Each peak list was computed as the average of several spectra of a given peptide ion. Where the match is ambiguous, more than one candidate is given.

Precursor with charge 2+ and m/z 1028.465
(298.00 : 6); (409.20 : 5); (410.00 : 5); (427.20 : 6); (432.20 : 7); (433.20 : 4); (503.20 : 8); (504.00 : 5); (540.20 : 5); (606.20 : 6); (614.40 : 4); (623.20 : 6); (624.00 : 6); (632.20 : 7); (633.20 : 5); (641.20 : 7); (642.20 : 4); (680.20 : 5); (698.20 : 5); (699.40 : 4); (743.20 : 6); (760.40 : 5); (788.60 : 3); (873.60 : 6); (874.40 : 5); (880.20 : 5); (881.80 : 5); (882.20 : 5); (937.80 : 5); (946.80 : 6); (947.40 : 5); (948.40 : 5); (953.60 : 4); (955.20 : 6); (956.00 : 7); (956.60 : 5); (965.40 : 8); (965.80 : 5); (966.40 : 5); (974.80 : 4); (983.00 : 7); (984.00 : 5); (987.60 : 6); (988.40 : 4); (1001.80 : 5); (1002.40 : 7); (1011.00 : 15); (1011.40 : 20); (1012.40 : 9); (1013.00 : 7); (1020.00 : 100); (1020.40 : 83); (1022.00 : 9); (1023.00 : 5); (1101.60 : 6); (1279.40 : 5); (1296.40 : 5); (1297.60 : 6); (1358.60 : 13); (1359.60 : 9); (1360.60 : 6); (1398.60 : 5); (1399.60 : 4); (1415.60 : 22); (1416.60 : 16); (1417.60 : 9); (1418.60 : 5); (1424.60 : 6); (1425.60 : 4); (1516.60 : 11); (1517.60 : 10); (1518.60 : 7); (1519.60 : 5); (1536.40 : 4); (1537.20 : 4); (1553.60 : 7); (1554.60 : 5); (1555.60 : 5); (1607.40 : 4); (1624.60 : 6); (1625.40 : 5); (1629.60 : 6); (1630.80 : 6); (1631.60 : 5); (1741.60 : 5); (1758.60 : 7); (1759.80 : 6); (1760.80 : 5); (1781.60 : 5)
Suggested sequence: C[Carbamidomethyl]HELTGPC[Carbamidomethyl]NNLQEAGVEK (prob. 99%)
Chemical formula: C83H134N26O31S2; Matched intensity: 41%; Cleavages seen: 11 of 17
Fragment ions: 298.00: b2 | 409.20: b3-H2O | 427.20: b3 | 432.20: y4 | 503.20: y5 | 540.20: b4 | 623.20: b5-H2O | 632.20: y6 | 641.20: b5 | 680.20: b6-H2O | 698.20: b6 | 743.20: y7-NH3 | 760.40: y7 | 948.40: y17++ | 1020.40: parent-NH3++ | 1101.60: y10 | 1279.40: b11-NH3 | 1296.40: b11 | 1358.60: y12 | 1359.60: y12 M+1 | 1398.60: y13-NH3 | 1399.60: y13-NH3 M+1 | 1415.60: y13 | 1416.60: y13 M+1 | 1424.60: b12 | 1425.60: b12 M+1 | 1516.60: y14 | 1517.60: y14 M+1 | 1553.60: b13 | 1554.60: b13 M+1 | 1624.60: b14 | 1625.40: b14 M+1

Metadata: The specimen is from Danio rerio. MS/MS fragmentation: CID. Expect fragment mass errors of up to 0.5 m/z.